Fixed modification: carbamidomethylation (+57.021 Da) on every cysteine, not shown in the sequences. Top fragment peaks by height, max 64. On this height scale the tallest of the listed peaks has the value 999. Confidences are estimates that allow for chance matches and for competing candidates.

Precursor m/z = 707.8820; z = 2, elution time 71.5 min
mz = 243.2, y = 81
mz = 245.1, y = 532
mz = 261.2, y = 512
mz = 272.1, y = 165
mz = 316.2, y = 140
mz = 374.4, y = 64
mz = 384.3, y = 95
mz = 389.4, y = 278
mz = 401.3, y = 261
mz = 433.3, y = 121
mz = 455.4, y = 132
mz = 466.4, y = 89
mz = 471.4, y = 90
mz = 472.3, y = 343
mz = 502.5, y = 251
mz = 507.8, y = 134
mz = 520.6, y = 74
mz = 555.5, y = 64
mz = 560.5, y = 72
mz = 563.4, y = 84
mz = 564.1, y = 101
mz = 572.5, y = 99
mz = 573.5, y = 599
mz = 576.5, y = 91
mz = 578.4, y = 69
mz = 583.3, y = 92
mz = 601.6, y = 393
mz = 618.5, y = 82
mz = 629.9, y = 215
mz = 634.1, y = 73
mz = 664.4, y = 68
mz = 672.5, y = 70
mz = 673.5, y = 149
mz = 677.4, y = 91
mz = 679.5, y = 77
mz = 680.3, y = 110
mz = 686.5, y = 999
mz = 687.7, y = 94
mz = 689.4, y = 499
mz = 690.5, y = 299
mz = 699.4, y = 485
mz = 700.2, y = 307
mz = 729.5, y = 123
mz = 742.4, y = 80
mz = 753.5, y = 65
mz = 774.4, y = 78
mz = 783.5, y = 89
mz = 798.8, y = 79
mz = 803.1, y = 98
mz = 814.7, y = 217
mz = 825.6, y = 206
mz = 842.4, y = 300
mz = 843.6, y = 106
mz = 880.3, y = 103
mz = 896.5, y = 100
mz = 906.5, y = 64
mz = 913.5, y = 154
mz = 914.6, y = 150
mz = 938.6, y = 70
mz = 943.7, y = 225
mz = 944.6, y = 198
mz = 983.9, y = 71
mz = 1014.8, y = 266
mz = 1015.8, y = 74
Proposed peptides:
- [+43.0058]-LDEAEQLALKGGK: 0.45
- [+43.0058]-LDEAEQIALKGGK: 0.45
Leucine and isoleucine cannot be told apart here.
Observed mass: 1413.749 Da
Peaks accounted for for the leading candidate:
261.2  y3
389.4  y4
502.5  y5
573.5  y6
686.5  y7
814.7  y8
943.7  y9
1014.8  y10
572.5  y11^2+
629.9  y12^2+
272.1  b2
401.3  b3
472.3  b4
729.5  b6
842.4  b7
913.5  b8
555.5  y6-H2O
583.3  b5-H2O
825.6  b7-NH3
896.5  b8-NH3
699.4  prec-H2O^2+
687.7  y7 isotope
843.6  b7 isotope
1015.8  y10 isotope

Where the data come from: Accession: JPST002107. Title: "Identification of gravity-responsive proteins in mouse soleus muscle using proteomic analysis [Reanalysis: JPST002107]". In terms of species, the sample is from Mus musculus. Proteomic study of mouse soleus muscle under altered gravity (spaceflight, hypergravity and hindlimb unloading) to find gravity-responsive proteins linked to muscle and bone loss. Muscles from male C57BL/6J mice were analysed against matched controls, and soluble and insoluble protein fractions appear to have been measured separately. The peptides result from digestion with trypsin. Spectra from LTQ Orbitrap Elite, fragmentation method CID. Fragment m/z values are accurate only to about 0.5.